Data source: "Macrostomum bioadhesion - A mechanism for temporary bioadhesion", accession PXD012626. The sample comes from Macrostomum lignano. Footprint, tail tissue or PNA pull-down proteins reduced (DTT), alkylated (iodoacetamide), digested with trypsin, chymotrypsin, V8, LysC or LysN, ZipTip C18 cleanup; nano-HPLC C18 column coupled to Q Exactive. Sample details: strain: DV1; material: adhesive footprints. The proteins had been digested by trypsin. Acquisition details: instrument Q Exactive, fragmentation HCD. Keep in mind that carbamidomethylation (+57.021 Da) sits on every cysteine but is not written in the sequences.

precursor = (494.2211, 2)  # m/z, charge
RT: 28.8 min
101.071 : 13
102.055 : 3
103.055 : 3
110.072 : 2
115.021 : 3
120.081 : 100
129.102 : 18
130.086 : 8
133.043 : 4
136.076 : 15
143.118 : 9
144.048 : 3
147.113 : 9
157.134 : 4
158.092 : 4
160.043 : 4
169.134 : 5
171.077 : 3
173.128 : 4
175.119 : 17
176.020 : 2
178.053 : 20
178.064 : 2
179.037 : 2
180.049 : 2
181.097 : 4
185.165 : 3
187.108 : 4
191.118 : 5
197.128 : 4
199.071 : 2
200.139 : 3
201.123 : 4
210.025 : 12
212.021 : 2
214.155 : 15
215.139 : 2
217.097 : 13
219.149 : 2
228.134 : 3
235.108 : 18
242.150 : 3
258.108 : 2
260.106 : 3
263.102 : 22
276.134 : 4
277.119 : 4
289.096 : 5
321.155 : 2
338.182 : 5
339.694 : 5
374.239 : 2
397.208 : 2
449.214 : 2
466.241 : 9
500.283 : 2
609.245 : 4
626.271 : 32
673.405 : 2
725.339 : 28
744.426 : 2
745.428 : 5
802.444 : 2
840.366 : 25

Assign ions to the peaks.
Q immonium = 101.071; F immonium = 120.081; C(cam) immonium = 133.043; Y immonium = 136.076; y1-NH3 = 158.092; y1 = 175.119; a2 = 235.108; int. VC = 260.106; b2 = 263.102; int. CQ = 289.096; y2-NH3 = 321.155; y2 = 338.182; y3-NH3 = 449.214; y3 = 466.241; y4-NH3 = 609.245; y4 = 626.271; y5 = 725.339; y6 = 840.366

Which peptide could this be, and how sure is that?
  FDVCQYR | firm

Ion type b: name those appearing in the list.
b2.